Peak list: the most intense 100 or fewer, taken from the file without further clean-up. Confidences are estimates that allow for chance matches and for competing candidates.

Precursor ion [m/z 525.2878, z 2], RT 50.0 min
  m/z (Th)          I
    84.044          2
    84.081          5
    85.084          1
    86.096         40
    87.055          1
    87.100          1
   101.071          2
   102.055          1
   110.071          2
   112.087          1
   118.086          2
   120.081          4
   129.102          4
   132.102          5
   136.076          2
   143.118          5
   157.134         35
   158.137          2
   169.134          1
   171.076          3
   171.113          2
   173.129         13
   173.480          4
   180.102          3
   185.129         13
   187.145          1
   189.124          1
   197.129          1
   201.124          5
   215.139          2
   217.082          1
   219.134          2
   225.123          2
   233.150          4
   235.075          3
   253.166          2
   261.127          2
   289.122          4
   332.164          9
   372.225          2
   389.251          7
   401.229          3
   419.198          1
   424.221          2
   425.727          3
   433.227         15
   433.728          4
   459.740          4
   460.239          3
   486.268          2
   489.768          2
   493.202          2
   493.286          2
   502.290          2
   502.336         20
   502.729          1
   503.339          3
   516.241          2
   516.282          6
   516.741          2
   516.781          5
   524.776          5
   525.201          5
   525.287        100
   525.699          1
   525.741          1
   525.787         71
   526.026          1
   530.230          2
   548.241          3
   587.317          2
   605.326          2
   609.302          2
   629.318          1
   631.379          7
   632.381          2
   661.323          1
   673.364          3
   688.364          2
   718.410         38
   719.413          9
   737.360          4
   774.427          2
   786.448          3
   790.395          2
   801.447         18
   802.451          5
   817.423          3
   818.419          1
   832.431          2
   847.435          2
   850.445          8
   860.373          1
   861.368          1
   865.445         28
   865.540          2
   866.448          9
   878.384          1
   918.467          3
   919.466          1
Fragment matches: imm(E-H2O) 84.044, imm(L/I) 86.096, imm(L/I) isotope 87.100, imm(E) 102.055, imm(R-NH3) 112.087, y1+ 132.102, a2+ 157.134, a2+ isotope 158.137, b2+ 185.129, y2-H2O+ 215.139, int. SE 217.082, y2+ 233.150, int. M[Oxidation]S 235.075, int. IM[Oxidation] 261.127, b3+ 332.164, y3-NH3+ 372.225, y3+ 389.251, y7-CH4SO++ 401.229, b4+ 419.198, y7-H2O++ 424.221, y7++ 433.227, y7++ isotope 433.728, b8++ 459.740, b8++ isotope 460.239, int. SELR 486.268, y8++ 489.768, precursor-CH4SO++ 493.286, y4+ 502.336, y4+ isotope 503.339, precursor-H2O++ 516.282, precursor-H2O++ isotope 516.781, precursor++ 525.287, precursor++ isotope 525.787, b5-H2O+ 530.230, b5+ 548.241, y5+ 631.379, y5+ isotope 632.381, b6+ 661.323, y6+ 718.410, y6+ isotope 719.413, y7-CH4SO+ 801.447, y7-CH4SO+ isotope 802.451, b7+ 817.423, b7+ isotope 818.419, y7-H2O+ 847.435, y7+ 865.445, y7+ isotope 866.448, b8+ 918.467, b8+ isotope 919.466
Candidates, best first: {"AIM[Oxidation]SELRTI": "almost certain, 99%"}
Molecular formula: C44H80N12O15S; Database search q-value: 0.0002; From protein: Protein WWC3 (WWC3, Q9ULE0); Residues: 269-277; Species: Homo sapiens; Neutral mass: 1048.561 Da

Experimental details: Material from Homo sapiens was analysed. No protease digestion was performed before the peptides were measured. How were the spectra acquired? On Orbitrap Fusion, using HCD.